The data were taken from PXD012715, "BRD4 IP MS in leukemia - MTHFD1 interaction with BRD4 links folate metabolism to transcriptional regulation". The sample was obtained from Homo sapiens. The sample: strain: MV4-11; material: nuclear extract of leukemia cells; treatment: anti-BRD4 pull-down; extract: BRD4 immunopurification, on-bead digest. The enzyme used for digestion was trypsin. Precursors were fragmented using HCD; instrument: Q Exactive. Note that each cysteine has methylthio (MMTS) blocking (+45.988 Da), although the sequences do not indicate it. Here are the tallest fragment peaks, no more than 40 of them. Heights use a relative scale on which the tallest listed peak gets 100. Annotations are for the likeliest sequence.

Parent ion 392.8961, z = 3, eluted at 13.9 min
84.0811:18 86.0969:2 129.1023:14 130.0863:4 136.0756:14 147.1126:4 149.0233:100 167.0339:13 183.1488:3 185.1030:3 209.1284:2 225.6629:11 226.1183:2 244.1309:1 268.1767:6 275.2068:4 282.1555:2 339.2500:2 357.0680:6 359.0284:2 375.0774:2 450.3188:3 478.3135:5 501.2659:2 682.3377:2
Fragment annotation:
K-NH3 immonium: 84.0811
L/I immonium: 86.0969
y1-H2O: 129.1023
y1-NH3: 130.0863
Y immonium: 136.0756
y1: 147.1126
b2-NH3: 268.1767
y2: 275.2068
b4-NH3: 478.3135
y4-H2O: 501.2659
y5: 682.3377
ID: KRPIYEDKK (0.90)
Modifications: none; Error: +0.2 ppm; Explained intensity: 33%; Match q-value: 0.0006